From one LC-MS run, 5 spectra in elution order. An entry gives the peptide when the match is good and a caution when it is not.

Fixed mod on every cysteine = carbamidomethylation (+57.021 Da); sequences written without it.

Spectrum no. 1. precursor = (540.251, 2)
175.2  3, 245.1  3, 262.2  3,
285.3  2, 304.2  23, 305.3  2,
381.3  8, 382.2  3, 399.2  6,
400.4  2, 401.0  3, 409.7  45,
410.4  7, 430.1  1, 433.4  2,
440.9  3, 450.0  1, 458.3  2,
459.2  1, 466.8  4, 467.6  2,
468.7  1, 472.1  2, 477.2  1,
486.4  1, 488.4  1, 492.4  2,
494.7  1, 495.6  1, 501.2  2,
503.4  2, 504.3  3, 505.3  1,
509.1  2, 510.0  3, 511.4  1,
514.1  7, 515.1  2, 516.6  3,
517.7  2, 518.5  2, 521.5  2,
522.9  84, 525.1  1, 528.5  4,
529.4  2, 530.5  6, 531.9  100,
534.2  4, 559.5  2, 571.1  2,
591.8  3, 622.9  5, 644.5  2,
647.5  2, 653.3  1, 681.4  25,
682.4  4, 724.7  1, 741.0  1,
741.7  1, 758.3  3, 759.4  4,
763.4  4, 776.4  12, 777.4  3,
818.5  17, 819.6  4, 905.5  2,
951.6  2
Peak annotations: {"175.2": "y1", "245.1": "b2-NH3", "262.2": "b2", "304.2": "y2", "381.3": "b3-H2O", "399.2": "b3", "400.4": "b3 iso1", "409.7": "y6²⁺", "466.8": "y7²⁺", "534.2": "y4", "681.4": "y5", "682.4": "y5 iso1", "758.3": "b6-H2O", "759.4": "b6-NH3", "776.4": "b6", "777.4": "b6 iso1", "818.5": "y6", "819.6": "y6 iso1", "905.5": "b7"}
Candidate: FNHFTEER
Estimated confidence: 99%
Lower-ranked matches: none found

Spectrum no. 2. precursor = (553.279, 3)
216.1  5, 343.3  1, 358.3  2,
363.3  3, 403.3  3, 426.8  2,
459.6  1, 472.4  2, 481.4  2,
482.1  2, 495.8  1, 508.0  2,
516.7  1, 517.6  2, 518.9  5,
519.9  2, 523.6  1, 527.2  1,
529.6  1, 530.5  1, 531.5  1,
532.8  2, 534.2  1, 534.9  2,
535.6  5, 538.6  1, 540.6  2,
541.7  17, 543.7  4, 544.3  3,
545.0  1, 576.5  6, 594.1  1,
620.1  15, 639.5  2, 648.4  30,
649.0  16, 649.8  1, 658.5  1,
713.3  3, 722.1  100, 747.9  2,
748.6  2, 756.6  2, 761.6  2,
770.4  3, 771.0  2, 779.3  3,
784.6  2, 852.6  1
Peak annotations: {"216.1": "b2", "363.3": "b3", "403.3": "b4-NH3", "518.9": "y9²⁺", "576.5": "y10²⁺", "620.1": "y11²⁺", "648.4": "y12²⁺", "722.1": "y13²⁺", "756.6": "b14²⁺", "779.3": "y14²⁺"}
Candidate: TNFGSDAIHKDEPVK
Estimated confidence: 99%
Lower-ranked matches: none found

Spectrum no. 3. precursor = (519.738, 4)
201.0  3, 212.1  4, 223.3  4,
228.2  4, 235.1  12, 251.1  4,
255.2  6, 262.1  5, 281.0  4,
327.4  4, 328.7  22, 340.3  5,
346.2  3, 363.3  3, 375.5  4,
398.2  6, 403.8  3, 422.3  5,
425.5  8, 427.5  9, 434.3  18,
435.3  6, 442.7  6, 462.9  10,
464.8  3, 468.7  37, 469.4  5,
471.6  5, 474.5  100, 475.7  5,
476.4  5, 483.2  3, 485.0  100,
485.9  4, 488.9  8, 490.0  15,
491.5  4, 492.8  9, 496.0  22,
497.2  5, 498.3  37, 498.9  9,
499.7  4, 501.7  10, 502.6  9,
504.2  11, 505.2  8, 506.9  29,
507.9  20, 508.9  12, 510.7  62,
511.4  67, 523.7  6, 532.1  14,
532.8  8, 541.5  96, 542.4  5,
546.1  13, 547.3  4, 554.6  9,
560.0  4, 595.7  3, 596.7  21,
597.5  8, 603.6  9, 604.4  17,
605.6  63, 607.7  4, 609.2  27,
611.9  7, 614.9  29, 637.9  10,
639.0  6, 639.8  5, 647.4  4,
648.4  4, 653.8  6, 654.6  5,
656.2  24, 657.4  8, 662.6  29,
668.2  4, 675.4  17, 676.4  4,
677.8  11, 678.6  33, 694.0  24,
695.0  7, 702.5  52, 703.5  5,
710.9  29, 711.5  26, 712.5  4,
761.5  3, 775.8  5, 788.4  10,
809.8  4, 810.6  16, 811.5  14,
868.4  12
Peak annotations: {"235.1": "b2", "474.5": "y12³⁺", "485.0": "y8²⁺", "498.3": "b8²⁺", "541.5": "y9²⁺", "605.6": "y10²⁺", "614.9": "y15³⁺", "656.2": "b5", "657.4": "b5 iso1", "662.6": "y11²⁺", "710.9": "y12²⁺"}
Candidate: FSFNCPNQIDNDDPHKK
Estimated confidence: 99%
Lower-ranked matches: none found

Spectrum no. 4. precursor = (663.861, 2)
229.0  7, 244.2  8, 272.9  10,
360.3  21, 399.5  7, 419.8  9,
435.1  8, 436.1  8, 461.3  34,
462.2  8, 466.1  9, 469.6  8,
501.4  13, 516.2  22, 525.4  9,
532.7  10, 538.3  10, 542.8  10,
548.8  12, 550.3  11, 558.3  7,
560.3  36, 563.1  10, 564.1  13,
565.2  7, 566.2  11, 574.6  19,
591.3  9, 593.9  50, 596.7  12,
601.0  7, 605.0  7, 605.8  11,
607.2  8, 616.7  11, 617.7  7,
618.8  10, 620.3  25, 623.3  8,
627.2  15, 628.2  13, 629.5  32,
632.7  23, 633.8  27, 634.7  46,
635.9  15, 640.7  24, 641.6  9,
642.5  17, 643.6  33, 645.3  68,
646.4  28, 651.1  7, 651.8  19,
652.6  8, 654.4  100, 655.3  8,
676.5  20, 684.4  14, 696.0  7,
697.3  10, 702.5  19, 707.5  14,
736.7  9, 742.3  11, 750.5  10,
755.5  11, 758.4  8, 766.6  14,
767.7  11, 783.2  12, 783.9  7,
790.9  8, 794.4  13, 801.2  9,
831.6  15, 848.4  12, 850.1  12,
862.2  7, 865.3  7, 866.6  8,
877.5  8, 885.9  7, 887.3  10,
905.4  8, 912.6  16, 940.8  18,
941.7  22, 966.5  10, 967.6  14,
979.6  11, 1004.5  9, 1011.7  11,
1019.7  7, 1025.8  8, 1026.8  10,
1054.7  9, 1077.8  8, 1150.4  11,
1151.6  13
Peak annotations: {"244.2": "y2-H2O", "360.3": "b4", "461.3": "b5", "462.2": "b5 iso1", "574.6": "b6", "654.4": "p-H2O²⁺", "866.6": "y7", "967.6": "y8", "1054.7": "y9"}
Candidate: ANSSTLIHQLSR
Estimated confidence: 35%
Lower-ranked matches: none found

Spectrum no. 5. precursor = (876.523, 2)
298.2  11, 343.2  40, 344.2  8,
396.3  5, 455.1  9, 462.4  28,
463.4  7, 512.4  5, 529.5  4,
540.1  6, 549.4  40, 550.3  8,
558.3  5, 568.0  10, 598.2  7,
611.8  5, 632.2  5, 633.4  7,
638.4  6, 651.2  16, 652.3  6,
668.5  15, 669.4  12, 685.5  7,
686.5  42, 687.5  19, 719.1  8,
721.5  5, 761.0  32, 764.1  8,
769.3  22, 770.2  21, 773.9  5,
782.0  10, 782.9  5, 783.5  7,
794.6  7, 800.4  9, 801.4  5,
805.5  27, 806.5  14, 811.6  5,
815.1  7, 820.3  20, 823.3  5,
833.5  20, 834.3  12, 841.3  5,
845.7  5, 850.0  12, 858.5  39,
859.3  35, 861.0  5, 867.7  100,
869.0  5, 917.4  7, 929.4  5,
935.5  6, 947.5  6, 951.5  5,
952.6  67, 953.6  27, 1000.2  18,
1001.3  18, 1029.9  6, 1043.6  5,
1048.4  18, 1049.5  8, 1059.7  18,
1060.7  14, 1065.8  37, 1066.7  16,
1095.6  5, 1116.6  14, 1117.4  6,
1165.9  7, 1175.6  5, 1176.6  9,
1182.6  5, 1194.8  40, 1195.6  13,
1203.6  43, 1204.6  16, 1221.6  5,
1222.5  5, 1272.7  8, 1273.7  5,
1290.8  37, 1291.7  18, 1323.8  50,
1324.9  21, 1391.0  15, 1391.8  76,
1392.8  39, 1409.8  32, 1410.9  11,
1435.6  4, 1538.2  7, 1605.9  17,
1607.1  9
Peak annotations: none
Candidate: unidentified

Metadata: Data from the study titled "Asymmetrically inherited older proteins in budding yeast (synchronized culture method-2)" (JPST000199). Source species: Saccharomyces cerevisiae. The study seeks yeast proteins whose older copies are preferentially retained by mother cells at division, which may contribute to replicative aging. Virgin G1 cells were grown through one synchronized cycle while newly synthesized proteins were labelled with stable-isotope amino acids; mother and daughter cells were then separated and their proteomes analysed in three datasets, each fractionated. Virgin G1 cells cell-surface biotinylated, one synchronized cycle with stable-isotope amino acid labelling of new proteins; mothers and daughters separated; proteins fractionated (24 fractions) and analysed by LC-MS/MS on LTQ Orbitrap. Sample details: run type: fraction series; material: daughter cells; time: one synchronized cell cycle from virgin G1 cells; fraction: 9. Proteins were subjected to digestion with trypsin. The mass spectrometer was LTQ Orbitrap. Fragment tolerance: 0.5 m/z.